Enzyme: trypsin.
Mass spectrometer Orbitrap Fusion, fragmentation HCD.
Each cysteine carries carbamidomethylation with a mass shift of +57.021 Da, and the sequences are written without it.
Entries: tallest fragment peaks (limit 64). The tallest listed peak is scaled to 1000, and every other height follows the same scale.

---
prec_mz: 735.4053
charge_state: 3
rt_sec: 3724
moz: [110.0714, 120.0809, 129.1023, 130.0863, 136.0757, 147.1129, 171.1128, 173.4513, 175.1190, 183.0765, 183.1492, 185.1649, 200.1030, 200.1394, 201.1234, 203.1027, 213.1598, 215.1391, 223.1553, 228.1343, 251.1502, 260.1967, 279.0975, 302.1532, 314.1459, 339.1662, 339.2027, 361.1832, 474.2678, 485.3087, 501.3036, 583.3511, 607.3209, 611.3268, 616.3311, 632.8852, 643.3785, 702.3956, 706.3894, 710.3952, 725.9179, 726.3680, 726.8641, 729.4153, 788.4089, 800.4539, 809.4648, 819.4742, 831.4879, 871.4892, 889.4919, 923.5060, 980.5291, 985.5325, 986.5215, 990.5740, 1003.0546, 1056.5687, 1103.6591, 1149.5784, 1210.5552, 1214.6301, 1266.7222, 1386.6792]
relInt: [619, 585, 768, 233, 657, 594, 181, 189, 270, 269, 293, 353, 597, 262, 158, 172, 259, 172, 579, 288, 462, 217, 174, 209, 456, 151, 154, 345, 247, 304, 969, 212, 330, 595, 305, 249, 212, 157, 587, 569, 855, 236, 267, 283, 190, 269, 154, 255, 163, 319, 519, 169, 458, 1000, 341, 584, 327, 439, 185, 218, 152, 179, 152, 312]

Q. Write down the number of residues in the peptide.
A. Residues: 21.

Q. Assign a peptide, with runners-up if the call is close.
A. AQNIGAVFHYIPLHSAPAGLK (prob. 99%)

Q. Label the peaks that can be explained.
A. 110.07 [H immonium] | 120.08 [F immonium] | 129.10 [y_1-H2O] | 130.09 [y_1-NH3] | 136.08 [Y immonium] | 147.11 [y_1] | 183.08 [b_2-NH3] | 200.10 [b_2] | 228.13 [internal-GAV] | 260.20 [y_2] | 314.15 [b_3] | 339.20 [internal-PAGL] | 485.31 [y_5] | 643.38 [y_7] | 702.40 [y_13++] | 889.49 [y_17++] | 990.57 [y_10] | 1003.05 [y_19++] | 1103.66 [y_11] | 1214.63 [b_11] | 1266.72 [y_12]
Likely also present: HIEVQVIGDSFGNVVHIGER (3+), giving 175.12 [y_1] | 251.15 [b_2] | 361.18 [y_3] | 474.27 [y_4] | 607.32 [b_5] | 611.33 [y_5] | 706.39 [b_6] | 710.40 [y_6] | 809.46 [y_7] | 819.47 [b_7] | 923.51 [y_8] | 980.53 [y_9] | 1386.68 [y_13]